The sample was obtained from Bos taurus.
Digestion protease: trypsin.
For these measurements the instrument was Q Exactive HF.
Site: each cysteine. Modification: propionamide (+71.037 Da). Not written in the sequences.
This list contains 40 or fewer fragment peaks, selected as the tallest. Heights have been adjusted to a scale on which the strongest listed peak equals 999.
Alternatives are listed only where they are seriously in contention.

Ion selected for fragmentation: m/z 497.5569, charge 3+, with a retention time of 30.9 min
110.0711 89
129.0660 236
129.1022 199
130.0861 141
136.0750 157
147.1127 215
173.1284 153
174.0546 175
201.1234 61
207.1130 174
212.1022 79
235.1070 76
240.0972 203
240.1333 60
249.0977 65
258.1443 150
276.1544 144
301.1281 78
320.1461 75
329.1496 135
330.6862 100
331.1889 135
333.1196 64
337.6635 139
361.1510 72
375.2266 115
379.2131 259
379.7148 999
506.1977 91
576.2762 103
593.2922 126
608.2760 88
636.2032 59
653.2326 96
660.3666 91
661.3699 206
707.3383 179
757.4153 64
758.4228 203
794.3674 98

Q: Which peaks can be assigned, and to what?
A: y1 +K 147.1127 | y2 +E 276.1544 | y3 +V 375.2266 | y4 +W[+31.9898] 593.2922 | y5 +N 707.3383 | y1-18 129.1022 | y1-17 130.0861 | y2-18 258.1443 | y4-17 576.2762 | y9-18^2+ 608.2760 | b2-18 240.0972 | b4-18 506.1977 | b5-18 653.2326 | imm H 110.0711

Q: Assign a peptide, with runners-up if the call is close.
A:
  EQEHM[+15.9949]INW[+31.9898]VEK (0.90)

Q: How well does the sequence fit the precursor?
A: The computed m/z is 497.5575; the error is therefore -1.3 ppm.